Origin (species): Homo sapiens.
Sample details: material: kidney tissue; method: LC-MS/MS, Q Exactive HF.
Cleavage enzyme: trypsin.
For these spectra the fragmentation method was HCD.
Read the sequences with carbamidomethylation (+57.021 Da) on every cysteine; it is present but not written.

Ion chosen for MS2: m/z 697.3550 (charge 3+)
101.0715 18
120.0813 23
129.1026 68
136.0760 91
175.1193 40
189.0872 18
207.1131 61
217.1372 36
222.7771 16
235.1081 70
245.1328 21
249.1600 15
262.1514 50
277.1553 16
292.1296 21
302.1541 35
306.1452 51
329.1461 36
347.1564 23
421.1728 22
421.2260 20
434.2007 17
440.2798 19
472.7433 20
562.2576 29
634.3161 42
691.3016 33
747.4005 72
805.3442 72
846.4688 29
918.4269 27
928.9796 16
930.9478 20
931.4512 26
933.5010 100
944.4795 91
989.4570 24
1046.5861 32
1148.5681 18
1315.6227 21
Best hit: YAALLKDPTQALNEQGDSR (0.99)
PTMs: none; Elemental formula: C89H144N26O32; Bond coverage: 11 of 18; Residues the ladder does not order: Y1-A2, L4-D7, P8-Q10, G16-D17
Peak assignments: 101.0715 Imm-Q, 136.0760 Imm-Y, 175.1193 y1, 207.1131 a2, 235.1081 b2, 262.1514 y2, 306.1452 b3, 434.2007 y4, 562.2576 y5, 691.3016 y6, 805.3442 y7, 918.4269 y8, 989.4570 y9, 1315.6227 y12
Further peaks fit a co-eluting peptide: STGTISVISSGLDR, charge 2, m/z 696.87; its peaks: 189.0872 b2, 347.1564 b4, 634.3161 y6, 747.4005 y7, 846.4688 y8, 933.5010 y9, 1046.5861 y10